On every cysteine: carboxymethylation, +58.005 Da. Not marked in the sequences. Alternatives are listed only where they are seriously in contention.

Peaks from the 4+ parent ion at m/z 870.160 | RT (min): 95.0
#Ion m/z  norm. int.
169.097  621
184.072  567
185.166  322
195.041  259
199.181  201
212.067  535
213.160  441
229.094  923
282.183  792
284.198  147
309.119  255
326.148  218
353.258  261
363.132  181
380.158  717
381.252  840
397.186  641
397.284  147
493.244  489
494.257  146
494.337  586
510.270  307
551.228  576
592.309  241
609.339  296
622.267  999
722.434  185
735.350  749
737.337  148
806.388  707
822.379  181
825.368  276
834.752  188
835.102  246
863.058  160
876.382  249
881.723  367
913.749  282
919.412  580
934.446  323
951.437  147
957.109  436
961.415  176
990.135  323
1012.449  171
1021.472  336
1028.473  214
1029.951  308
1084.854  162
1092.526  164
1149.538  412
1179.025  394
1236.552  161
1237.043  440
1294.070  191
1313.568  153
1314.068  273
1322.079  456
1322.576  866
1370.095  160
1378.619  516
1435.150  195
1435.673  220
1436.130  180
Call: NNPAIVIIGNN[Deamidated]GQIHYDHQNDGASQALASCQR (90%); alternatively NNPAIVIIGN[Deamidated]NGQIHYDHQNDGASQALASCQR (5%)
These differ only in where the modification sits.
Explained intensity: 79% | Protein: Protein ERGIC-53 (LMAN1, P49257) | Species: Homo sapiens
Peaks accounted for under the best match: {"551.228": "y4", "622.267": "y5", "735.350": "y6", "806.388": "y7", "934.446": "y8", "1021.472": "y9", "1092.526": "y10", "1149.538": "y11", "1378.619": "y13", "822.379": "y15++", "961.415": "y17++", "1029.951": "y18++", "1179.025": "y21++", "1236.552": "y22++", "1322.079": "y24++", "881.723": "y24+++", "919.412": "y25+++", "1435.150": "y26++", "957.109": "y26+++", "990.135": "y27+++", "229.094": "b2", "326.148": "b3", "397.186": "b4", "510.270": "b5", "609.339": "b6", "722.434": "b7", "1313.568": "y24-NH3++", "1370.095": "y25-NH3++", "212.067": "b2-NH3", "309.119": "b3-NH3", "380.158": "b4-NH3", "493.244": "b5-NH3", "592.309": "b6-NH3", "169.097": "internal PA", "185.166": "internal IV-CO", "213.160": "internal IV", "282.183": "internal PAI", "284.198": "internal AIV", "381.252": "internal PAIV", "397.284": "internal AIVI", "494.337": "internal PAIVI", "1314.068": "y24-NH3++ M+1", "1322.576": "y24++ M+1"}

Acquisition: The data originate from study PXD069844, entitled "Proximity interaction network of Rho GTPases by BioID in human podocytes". The sample comes from Homo sapiens. The sample: material: immortalized podocytes, streptavidin pulldown; treatment: BioID bait Cdc42; genotype: wild type. Digest: trypsin. The peptides were measured on Orbitrap Fusion.